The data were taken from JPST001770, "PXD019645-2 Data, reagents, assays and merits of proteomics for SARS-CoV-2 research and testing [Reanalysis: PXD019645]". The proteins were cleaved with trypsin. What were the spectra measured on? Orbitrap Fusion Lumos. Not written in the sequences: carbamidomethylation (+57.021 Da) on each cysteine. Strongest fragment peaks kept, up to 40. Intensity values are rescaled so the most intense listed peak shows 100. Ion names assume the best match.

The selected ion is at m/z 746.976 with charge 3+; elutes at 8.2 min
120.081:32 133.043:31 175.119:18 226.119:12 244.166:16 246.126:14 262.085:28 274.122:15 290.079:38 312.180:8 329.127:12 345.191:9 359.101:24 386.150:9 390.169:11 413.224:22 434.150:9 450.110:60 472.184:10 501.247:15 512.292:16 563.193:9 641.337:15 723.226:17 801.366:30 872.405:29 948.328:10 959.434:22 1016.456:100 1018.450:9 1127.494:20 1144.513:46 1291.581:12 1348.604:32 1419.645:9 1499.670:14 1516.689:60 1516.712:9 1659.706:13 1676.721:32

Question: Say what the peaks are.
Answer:
175.119,y1
312.180,y2
413.224,y3
512.292,y4
641.337,y5
801.366,y6
872.405,y7
959.434,y8
1016.456,y9
1144.513,y10
1291.581,y11
1348.604,y12
1419.645,y13
1516.689,y14
1676.721,y15
290.079,b2
450.110,b3
563.193,b4
723.226,b5
948.328,b8
1127.494,y10-NH3
1499.670,y14-NH3
1659.706,y15-NH3
133.043,a1
262.085,a2
226.119,int PAG
246.126,int CI-CO
274.122,int CI
329.127,int CPA
386.150,int CPAG
434.150,int CIC
501.247,int PAGFQ
120.081,imm F

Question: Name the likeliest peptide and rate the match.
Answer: CECICPAGFQGSACEVTHR [0.99]

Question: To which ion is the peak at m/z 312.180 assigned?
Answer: m/z 312.180 represents y2, namely the last 2 residues (HR), charge 1+.

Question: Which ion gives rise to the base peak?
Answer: m/z 1016.456 is y9: the last 9 residues (GSACEVTHR), charge 1+.

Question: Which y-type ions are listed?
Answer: y1, y2, y3, y4, y5, y6, y7, y8, y9, y10, y11, y12, y13, y14 and y15.